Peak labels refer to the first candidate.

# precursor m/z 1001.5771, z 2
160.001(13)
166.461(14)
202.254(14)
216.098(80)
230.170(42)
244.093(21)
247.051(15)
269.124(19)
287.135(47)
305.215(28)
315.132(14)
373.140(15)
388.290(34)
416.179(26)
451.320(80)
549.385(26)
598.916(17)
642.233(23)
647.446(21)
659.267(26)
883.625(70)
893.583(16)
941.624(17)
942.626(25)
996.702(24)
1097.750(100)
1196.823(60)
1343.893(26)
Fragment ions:
- y1, 451.320
- y2, 883.625
- y3, 996.702
- y4, 1097.750
- y5, 1196.823
- y6, 1343.893
- b2, 216.098
- b3, 287.135
- b4, 416.179
- b6, 659.267
- b3-H2O, 269.124
- b6-NH3, 642.233
- internal EN, 244.093
- internal NAE, 315.132
- internal TIK(tmtpro), 647.446
- cleaved tag, 305.215
Sequence: TNAENEFVTIK(tmtpro)K(tmtpro)
Confidence: 99%
PTMs: a TMTpro tag on K11 and a TMTpro tag on K12
Molecular formula: C77[13C]14H150N18[15N]4O27
Mass error: +0.2 ppm
Bond coverage: 9 of 11
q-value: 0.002

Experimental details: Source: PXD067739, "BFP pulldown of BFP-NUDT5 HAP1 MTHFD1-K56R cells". Sample organism: Homo sapiens. Sample details: strain: HAP1; material: cells; genotype: MTHFD1 K56R; extract: BFP pulldown. For digestion, trypsin was used. The peptide ions were fragmented by HCD; the mass spectrometer was Orbitrap Fusion Lumos.